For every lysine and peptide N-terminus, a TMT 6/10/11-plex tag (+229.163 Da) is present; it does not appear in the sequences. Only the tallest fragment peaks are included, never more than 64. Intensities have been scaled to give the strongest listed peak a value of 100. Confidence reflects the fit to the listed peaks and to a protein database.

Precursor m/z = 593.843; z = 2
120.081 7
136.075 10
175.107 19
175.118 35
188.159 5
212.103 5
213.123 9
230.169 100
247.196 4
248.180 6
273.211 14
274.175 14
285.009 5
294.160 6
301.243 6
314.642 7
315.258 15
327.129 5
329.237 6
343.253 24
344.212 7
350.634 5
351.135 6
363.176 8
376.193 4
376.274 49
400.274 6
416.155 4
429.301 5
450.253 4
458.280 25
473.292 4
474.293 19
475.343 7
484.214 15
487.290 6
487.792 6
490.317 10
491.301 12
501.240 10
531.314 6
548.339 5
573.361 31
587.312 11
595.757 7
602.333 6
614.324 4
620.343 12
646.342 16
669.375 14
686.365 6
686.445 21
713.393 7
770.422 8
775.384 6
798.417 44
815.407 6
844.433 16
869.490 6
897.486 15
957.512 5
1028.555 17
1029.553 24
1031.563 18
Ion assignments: 175.118 = y1 | 501.240 = y4 | 614.324 = y5 | 713.393 = y6 | 844.433 = y7 | 343.253 = b1 | 474.293 = b2 | 573.361 = b3 | 686.445 = b4 | 484.214 = y4-NH3 | 315.258 = a1 | 327.129 = internal-PND | 230.169 = cleaved tag
Leading candidate: IMVIPNDR, probability 95%
Elemental formula: C49[13C]4H92N13[15N]O14S | Monoisotopic mass: 1185.6743 Da | Share of listed intensity explained: 36% | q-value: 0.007 | Observed mass: 1185.671 Da

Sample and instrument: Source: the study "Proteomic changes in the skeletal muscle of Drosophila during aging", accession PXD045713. Sample origin: Drosophila melanogaster. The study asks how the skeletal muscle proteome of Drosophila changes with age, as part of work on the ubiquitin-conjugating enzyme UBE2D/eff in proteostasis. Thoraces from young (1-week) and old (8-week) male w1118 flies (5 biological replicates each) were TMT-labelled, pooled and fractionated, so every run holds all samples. Conditions of this sample: run type: fraction series; strain: w1118; material: thorax (skeletal muscle), male; mixed conditions: age 1 week and 8 weeks; fraction: 4. The digestion used trypsin. Spectra were recorded on Orbitrap Fusion using HCD fragmentation.